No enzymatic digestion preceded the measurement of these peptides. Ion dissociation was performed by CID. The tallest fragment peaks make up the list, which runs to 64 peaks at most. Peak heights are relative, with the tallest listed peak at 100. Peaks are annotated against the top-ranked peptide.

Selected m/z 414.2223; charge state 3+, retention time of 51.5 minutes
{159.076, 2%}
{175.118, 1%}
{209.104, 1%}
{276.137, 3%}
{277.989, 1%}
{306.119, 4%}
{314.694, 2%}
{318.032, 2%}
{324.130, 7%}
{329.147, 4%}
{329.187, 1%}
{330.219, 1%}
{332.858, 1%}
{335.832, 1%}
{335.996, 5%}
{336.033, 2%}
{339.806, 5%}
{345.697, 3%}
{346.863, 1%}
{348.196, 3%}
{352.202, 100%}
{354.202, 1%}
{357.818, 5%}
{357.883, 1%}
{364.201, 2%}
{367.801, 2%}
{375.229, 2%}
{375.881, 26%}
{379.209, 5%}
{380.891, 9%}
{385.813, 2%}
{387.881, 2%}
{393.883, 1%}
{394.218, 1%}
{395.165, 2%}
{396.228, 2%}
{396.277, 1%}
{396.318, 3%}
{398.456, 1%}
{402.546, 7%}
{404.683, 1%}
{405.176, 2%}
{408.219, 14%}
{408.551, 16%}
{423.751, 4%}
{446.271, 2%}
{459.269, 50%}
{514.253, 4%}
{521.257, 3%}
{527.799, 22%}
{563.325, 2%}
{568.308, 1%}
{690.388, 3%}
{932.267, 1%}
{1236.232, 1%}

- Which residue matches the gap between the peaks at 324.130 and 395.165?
  The gap is 71.035, which matches alanine (A), residue mass 71.037.

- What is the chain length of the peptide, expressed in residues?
  11 residues in total.

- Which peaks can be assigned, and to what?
  175.118 -> y1 | 446.271 -> y4 | 690.388 -> y6 | 345.697 -> y6++ | 423.751 -> y7++ | 459.269 -> y8++ | 527.799 -> y9++ | 352.202 -> y9+++ | 375.881 -> y10+++ | 324.130 -> b3 | 395.165 -> b4 | 276.137 -> b5++ | 306.119 -> b3-H2O | 159.076 -> a2 | 408.219 -> prec-H2O+++ | 408.551 -> prec-NH3+++

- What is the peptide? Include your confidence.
  1) DAHARPFGTIR | 0.99